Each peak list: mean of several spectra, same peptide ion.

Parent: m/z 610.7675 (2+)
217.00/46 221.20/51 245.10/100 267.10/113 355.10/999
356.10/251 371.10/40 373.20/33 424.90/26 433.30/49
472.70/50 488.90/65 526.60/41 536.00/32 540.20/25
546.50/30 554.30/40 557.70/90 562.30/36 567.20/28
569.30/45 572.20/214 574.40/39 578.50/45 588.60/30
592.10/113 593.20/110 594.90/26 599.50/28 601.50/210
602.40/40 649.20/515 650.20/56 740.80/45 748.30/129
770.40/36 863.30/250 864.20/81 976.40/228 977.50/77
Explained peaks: y3 +EER = 433.30, y4 +E = 562.30, y5 +S = 649.20, y6 +V = 748.30, y7 +D = 863.30, y8 +L = 976.40, y8(2+) = 488.90, b2 +DE = 245.10, b5 +LDV = 572.20, b5-18 = 554.30, b7-18 = 770.40, a2 = 217.00, p-18(2+) = 601.50, y5 M+1 = 650.20, y7 M+1 = 864.20, y8 M+1 = 977.50
Potential peptides: {"DELDVSEEER": "99%"}
Calculated monoisotopic mass: 1219.5204 Da; Matched intensity: 48%; Backbone bonds with an ion: 6 of 9; Protein: Spindle pole body protein pcp1 (pcp1, Q92351); Residues the ladder does not order: D1-E2, E8-R10

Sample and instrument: Species sampled: Schizosaccharomyces pombe. How were the ions fragmented? By CID. Expect fragment mass errors of up to 0.5 m/z.